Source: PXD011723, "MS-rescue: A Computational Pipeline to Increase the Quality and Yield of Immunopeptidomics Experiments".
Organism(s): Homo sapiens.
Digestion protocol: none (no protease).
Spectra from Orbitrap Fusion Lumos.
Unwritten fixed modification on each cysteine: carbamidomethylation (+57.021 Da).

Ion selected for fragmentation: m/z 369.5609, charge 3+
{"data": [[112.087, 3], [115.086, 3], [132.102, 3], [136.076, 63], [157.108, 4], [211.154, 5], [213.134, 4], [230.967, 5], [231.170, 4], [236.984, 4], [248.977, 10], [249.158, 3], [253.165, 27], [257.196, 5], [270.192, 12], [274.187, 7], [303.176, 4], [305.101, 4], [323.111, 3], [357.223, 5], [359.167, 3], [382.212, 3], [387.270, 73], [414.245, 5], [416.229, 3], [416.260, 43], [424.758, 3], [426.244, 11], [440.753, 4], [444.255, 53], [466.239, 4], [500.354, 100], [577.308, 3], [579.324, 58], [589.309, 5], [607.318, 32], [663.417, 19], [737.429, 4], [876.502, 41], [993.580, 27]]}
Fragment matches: 132.102 (y1); 231.170 (y2); 387.270 (y3); 500.354 (y4); 663.417 (y5); 993.580 (y8); 270.192 (b2); 357.223 (b3); 444.255 (b4); 607.318 (b5); 876.502 (b7); 253.165 (b2-NH3); 426.244 (b4-H2O); 589.309 (b5-H2O); 416.260 (a4); 579.324 (a5); 112.087 (imm. R-NH3); 136.076 (imm. Y)
Ranked matches: {"IRSSYIRVL": "99%"}
PTMs: none | Chemical formula: C50H87N15O13 | Calculated mass: 1105.6608 Da | Error: +0.1 ppm | Intensity explained: 86% | Cleavages seen: 8 of 8 | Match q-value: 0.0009 | Neutral mass: 1105.661 Da